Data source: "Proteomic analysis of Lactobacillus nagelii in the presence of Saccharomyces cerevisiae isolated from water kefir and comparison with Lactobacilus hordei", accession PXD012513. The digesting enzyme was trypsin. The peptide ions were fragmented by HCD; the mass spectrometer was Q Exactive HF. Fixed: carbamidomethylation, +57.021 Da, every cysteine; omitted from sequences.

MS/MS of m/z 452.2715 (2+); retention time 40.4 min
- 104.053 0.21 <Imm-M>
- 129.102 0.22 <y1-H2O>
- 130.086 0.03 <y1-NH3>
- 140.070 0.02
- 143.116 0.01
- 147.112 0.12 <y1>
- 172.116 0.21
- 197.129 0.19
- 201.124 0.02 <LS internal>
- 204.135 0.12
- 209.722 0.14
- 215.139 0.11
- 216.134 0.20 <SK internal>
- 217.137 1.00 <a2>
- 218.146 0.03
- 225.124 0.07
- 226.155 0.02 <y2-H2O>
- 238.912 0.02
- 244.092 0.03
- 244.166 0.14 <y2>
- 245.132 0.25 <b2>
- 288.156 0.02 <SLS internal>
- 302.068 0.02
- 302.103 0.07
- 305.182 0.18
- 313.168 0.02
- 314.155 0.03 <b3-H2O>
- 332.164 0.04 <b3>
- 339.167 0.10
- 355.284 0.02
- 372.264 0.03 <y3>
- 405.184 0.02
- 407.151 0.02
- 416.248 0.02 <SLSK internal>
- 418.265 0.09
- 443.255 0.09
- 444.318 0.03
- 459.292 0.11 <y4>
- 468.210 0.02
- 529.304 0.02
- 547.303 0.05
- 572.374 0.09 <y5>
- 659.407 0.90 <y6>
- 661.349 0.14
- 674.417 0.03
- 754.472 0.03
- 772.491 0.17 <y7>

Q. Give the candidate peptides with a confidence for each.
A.
1. MLSLSKPK (prob. 99%)

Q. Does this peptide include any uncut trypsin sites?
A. None.

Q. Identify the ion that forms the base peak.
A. The peak at m/z 217.137 is assigned to a2, which represents the first 2 residues (ML), charge 1+, minus CO.

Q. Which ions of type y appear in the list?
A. y1, y2, y3, y4, y5, y6 and y7.